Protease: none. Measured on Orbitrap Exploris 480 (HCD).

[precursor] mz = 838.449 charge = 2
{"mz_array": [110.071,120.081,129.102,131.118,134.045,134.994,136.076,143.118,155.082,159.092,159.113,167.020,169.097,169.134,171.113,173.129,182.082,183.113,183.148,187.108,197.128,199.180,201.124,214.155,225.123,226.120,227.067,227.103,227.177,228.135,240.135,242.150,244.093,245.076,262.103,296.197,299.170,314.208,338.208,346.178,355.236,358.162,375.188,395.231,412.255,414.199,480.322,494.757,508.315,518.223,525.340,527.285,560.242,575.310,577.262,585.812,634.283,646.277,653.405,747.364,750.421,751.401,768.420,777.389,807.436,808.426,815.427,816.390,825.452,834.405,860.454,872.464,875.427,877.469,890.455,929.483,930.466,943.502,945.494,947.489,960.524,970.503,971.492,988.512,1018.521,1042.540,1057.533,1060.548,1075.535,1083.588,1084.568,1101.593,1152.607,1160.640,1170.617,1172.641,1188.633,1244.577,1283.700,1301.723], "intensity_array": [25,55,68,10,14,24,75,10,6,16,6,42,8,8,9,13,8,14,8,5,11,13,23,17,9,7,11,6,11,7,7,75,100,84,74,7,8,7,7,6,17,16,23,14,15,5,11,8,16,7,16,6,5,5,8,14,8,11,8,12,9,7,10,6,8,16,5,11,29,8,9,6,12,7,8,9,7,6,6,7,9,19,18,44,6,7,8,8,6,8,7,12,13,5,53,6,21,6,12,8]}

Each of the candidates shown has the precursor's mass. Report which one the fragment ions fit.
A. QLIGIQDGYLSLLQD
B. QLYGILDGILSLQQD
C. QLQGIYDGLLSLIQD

QLIGIQDGYLSLLQD, listed as A. b and y ion matches: 15 for A, 7 for B and 10 for C.

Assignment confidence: almost certain, 99%
Peak assignments: y1 at 134.045, y2 at 262.103, y3 at 375.188, y5 at 575.310, b2 at 242.150, b3 at 355.236, b4 at 412.255, b5 at 525.340, b6 at 653.405, b7 at 768.420, b8 at 825.452, b9 at 988.512, b10 at 1101.593, b11 at 1188.633, b12 at 1301.723, y2-H2O at 244.093, y2-NH3 at 245.076, y3-NH3 at 358.162, y8-H2O at 890.455, b2-NH3 at 225.123, b3-NH3 at 338.208, b4-NH3 at 395.231, b5-NH3 at 508.315, b7-H2O at 750.421, b7-NH3 at 751.401, b8-H2O at 807.436, b8-NH3 at 808.426, b9-H2O at 970.503, b9-NH3 at 971.492, b10-H2O at 1083.588, b10-NH3 at 1084.568, b11-H2O at 1170.617, b12-H2O at 1283.700, a2 at 214.155, a11 at 1160.640, int. IG-CO at 143.118, int. IG at 171.113, int. LS-CO at 173.129, int. LS-H2O at 183.113, int. LI-CO at 199.180, int. LS at 201.124, int. LI at 227.177, int. LSL-H2O at 296.197, int. GIQ at 299.170, int. LSL at 314.208, int. GIQD at 414.199, imm Y at 136.076